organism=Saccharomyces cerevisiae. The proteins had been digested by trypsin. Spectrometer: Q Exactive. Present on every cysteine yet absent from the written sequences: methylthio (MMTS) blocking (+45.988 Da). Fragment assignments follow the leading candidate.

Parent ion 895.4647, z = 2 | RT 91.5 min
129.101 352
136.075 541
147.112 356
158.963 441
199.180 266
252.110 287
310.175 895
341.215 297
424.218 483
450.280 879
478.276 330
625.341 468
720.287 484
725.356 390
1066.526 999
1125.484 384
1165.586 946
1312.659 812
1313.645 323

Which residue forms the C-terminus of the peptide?
K, that is, lysine.

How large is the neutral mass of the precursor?
First m/z − 1.00728, then × 2: 1788.915 Da.

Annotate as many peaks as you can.
147.112 y1, 310.175 y2, 424.218 y3, 1066.526 y9, 1165.586 y10, 1312.659 y11, 725.356 y12(2+), 341.215 b3, 478.276 b4, 625.341 b5, 129.101 y1-H2O, 199.180 a2, 450.280 a4, 252.110 int(NH), 136.075 immonium Y

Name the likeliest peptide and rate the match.
LINHFVNVESNVNYK - confident

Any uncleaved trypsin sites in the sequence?
Zero missed sites.

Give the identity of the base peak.
The signal at m/z 1066.526 corresponds to y9, namely the last 9 residues (NVESNVNYK), charge 1+.

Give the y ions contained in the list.
y1, y2, y3, y9, y10, y11 and y12.